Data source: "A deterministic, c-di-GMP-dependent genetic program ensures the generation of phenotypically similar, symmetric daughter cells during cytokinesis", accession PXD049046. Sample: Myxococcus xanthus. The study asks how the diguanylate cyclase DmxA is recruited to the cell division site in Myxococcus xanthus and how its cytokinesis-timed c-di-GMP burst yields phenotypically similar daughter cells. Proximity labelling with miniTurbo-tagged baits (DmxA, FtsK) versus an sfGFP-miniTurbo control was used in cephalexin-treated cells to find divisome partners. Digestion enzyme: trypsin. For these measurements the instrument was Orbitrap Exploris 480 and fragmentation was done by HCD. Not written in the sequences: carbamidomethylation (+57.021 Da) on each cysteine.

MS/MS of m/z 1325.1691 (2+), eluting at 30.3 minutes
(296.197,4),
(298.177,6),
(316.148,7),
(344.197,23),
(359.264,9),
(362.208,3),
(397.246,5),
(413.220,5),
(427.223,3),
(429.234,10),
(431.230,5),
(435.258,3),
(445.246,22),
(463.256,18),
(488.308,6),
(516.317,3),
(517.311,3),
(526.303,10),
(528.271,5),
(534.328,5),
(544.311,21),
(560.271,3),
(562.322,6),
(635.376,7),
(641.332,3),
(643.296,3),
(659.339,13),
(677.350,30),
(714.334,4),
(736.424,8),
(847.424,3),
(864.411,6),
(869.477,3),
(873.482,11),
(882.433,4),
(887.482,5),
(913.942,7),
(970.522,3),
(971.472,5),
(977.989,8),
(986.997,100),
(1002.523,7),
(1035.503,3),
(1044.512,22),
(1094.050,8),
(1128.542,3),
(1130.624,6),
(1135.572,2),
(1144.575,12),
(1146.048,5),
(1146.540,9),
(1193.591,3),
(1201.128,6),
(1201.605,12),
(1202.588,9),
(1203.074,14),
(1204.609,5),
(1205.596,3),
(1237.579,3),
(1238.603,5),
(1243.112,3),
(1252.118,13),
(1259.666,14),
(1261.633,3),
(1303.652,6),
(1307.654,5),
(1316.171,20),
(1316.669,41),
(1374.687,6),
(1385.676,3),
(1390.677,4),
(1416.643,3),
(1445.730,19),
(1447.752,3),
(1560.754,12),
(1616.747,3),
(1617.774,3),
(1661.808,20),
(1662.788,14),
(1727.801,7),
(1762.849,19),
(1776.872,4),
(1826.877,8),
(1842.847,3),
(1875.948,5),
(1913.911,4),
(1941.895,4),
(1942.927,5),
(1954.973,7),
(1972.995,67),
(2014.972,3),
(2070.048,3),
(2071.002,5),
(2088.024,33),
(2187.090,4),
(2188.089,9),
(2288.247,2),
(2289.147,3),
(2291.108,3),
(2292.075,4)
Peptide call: FTITVDPLTTDADEKEHTFELVK
Est. probability: 50%
Alternative assignments: FTLTVDPLTTDADEKEHTFELVK 50%
Measured neutral mass: 2648.324 Da
What each peak is (best match): b3-H2O at 344.20, y3 at 359.26, b3 at 362.21, int(ITVD) at 429.23, a4 at 435.26, b4-H2O at 445.25, b4 at 463.26, y4 at 488.31, int(PLTTD) at 528.27, a5 at 534.33, b5-H2O at 544.31, b5 at 562.32, y5 at 635.38, b6-H2O at 659.34, b6 at 677.35, y6 at 736.42, b8-H2O at 869.48, y7 at 873.48, b8 at 887.48, b9-H2O at 970.52, y17-H2O^2 at 977.99, y17^2 at 987.00, y8 at 1002.52, y18-H2O^2 at 1035.50, y18^2 at 1044.51, y19^2 at 1094.05, y9 at 1130.62, y20-H2O^2 at 1135.57, y20^2 at 1144.58, b20^2 at 1146.05, b20^2 iso1 at 1146.54, b21-H2O^2 at 1193.59, y21^2 at 1201.13, b21^2 at 1202.59, b11 at 1204.61, b22-H2O^2 at 1243.11, b22^2 at 1252.12, y10 at 1259.67, prec-H2O^2 at 1316.17, prec-NH3^2 at 1316.67, y11 at 1374.69, b13 at 1390.68, y12 at 1445.73, y13 at 1560.75, y14 at 1661.81, y15 at 1762.85, b16 at 1776.87, y16 at 1875.95, b17 at 1913.91, y17-H2O at 1954.97, y17 at 1973.00, b18 at 2014.97, y18-NH3 at 2071.00, y18 at 2088.02, y19 at 2187.09, y19 iso1 at 2188.09, b20 at 2291.11